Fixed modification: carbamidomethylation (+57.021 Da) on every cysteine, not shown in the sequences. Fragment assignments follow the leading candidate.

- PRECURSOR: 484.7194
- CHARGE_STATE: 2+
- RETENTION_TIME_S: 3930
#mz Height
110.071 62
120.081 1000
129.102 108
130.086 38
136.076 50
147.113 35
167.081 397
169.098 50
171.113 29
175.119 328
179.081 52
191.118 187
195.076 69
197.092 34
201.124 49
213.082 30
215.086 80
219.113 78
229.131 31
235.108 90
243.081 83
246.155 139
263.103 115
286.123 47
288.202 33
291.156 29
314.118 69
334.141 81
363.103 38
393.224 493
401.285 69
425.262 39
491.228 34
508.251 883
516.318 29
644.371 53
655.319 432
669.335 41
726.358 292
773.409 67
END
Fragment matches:
immonium F 120.081
y1 175.119
int. AF-28 191.118
a2 215.086
int. AF 219.113
y2-17 229.131
int. FD-28 235.108
b2 243.081
y2 246.155
int. FD 263.103
a3 286.123
b3 314.118
int. AFD 334.141
y3 393.224
y4-17 491.228
y4 508.251
y5 655.319
y6 726.358
Candidates, best first:
- (pyro)-QMAFDFAR - 99%
Mods: cyclisation to pyroglutamate on the N-terminus
Chemical formula: C44H61N11O12S
Calculated mass: 967.4222 Da
Precursor error: +2.1 ppm
Cleavages seen: 6 of 7
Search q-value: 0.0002
Observed mass: 967.424 Da
Stretches of unproven order: Q1-M2

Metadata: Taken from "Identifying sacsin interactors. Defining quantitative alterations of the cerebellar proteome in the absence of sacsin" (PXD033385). Organisms in this study: Homo sapiens and Mus musculus. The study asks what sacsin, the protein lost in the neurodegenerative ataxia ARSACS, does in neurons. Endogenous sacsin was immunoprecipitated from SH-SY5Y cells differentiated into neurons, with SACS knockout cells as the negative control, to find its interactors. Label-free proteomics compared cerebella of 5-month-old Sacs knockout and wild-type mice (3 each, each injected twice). Sample conditions: strain: C57BL/6; material: cerebellum; genotype: wild type; extract: whole tissue lysate (8 M urea); method: Orbitrap Exploris 480. Digested with trypsin. Fragmentation = HCD.